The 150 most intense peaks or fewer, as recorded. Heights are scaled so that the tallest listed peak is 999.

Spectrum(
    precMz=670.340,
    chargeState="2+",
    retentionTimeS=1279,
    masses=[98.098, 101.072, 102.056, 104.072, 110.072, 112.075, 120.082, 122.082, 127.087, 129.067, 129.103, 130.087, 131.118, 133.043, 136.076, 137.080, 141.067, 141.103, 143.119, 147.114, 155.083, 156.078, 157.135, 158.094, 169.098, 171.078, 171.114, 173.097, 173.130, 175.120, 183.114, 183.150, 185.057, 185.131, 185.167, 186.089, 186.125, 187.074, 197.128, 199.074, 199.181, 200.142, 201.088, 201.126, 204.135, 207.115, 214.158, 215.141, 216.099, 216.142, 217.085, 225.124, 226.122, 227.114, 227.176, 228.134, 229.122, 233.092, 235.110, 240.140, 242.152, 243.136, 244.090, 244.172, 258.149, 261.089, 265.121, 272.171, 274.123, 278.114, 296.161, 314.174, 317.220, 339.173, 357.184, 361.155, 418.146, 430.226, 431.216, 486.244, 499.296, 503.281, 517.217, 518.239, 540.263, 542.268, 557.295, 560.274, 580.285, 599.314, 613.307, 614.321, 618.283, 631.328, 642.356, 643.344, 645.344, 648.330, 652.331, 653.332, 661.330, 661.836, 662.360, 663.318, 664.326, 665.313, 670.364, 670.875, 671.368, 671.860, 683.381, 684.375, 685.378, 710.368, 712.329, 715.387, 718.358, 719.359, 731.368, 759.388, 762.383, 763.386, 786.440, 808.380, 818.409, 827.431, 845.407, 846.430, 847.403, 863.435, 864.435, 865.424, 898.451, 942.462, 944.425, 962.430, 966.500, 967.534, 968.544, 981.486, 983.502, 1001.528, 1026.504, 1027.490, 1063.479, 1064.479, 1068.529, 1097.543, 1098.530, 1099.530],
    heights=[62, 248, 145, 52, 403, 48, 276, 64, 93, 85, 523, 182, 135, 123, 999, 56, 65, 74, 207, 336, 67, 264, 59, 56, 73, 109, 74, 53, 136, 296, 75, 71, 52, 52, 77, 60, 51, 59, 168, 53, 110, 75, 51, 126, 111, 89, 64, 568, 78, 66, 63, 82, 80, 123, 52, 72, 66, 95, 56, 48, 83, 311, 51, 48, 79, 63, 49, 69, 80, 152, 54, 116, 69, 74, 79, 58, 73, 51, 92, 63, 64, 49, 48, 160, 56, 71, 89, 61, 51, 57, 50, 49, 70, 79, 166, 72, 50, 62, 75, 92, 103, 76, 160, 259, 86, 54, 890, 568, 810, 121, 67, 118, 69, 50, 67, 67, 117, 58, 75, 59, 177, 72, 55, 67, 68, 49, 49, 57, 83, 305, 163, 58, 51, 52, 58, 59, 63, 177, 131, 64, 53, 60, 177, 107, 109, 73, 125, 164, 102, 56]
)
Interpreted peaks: 136.076 [immonium Y], 215.141 [a2+], 129.103 [y1-H2O+], 147.114 [y1+], 243.136 [b2+], 863.435 [y7+], 663.318 [y5+], 101.072 [immonium Q], 130.087 [y1-NH3+], 762.383 [y6+], 1026.504 [y8+], 1097.543 [y9+], 864.435 [y7+ 13C], 102.056 [a1+], 133.043 [immonium C(cam)], 314.174 [b3+], 661.330 [precursor-H2O++], 664.326 [y5+ 13C], 225.124 [b2-H2O+], 661.836 [precursor-H2O++ 13C], 418.146 [int(C(cam)QE)], 763.386 [y6+ 13C], 216.142 [a2+ 13C], 560.274 [b5-H2O+], 361.155 [int(TVC(cam))], 540.263 [y9-H2O++], 137.080 [immonium Y 13C], 296.161 [b3-H2O+], 503.281 [y4+]
Call: ELAYTVC(cam)QEVK
Conf.: very high
Formula: C58H94N14O20S
Calculated mass: 1338.6490 Da
Explained intensity: 31%
Bonds covered: 7 of 10
Species: Homo sapiens
Residues the ladder does not order: E1-L2, Q8-V10

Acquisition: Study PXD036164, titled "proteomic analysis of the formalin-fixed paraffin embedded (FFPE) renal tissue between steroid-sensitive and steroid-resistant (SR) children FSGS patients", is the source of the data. Taxonomy: Homo sapiens. Experimental condition: material: kidney biopsy, formalin-fixed paraffin-embedded; clinical group: focal segmental glomerulosclerosis (children). For digestion, trypsin was used. Instrument = Q Exactive HF; fragmentation = HCD.